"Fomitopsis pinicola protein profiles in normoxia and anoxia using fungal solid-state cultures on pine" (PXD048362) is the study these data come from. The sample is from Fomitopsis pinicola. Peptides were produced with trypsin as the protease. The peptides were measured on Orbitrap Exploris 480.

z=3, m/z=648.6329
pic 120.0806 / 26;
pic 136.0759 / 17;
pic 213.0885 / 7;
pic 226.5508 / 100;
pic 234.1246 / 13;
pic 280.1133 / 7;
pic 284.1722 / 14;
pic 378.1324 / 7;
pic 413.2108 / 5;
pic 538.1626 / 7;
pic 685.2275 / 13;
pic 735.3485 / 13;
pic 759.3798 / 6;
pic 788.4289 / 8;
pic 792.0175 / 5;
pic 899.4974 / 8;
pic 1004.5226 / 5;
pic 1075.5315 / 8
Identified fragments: 120.0806 -> imm(F); 136.0759 -> imm(Y); 280.1133 -> a2; 284.1722 -> y2; 413.2108 -> y3; 538.1626 -> b4; 685.2275 -> b5; 788.4289 -> y6; 1004.5226 -> y8; 1075.5315 -> y9
Sequence: C(+57.02)FDDFIAASEYLVEHK (prob. 90%)
Elemental formula: C88H126N20O28S
Calculated mass: 1942.8771 Da
Precursor mass error: -0.1 ppm
Explained intensity: 41%
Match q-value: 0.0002
Protein match: Prolyl endopeptidase (FOMPIDRAFT_1035541, S8EF69)
Position in protein: 567-582
Precursor neutral mass: 1942.877 Da
Residues the ladder does not order: C1-D4, I6-A7, S9-E10, Y11-V13, H15-K16